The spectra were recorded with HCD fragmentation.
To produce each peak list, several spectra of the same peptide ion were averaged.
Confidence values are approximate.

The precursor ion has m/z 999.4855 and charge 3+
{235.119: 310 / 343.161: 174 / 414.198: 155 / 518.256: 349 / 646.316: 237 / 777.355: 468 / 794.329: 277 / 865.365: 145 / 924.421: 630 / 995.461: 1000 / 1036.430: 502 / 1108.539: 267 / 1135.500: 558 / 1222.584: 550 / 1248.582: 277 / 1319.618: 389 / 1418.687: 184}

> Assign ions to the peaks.
| m/z | ion |
|---|---|
| 235.119 | b2 |
| 343.161 | VEN internal |
| 414.198 | AVEN internal |
| 518.256 | y4 |
| 646.316 | y5 |
| 777.355 | y6 |
| 794.329 | b7 |
| 865.365 | b8 |
| 924.421 | y7 |
| 995.461 | y8 |
| 1036.430 | b10 |
| 1108.539 | y9 |
| 1135.500 | b11 |
| 1222.584 | y10 |
| 1248.582 | b12 |
| 1319.618 | b13 |
| 1418.687 | b14 |

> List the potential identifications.
PHSDELDAGNVLAVENLNIAFMQDQQK 99%

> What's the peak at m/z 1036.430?
m/z 1036.430, ion b10, the first 10 residues (PHSDELDAGN), charge 1+.

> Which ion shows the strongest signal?
m/z 995.461 is assigned as y8, that is, the last 8 residues (AFMQDQQK), charge 1+.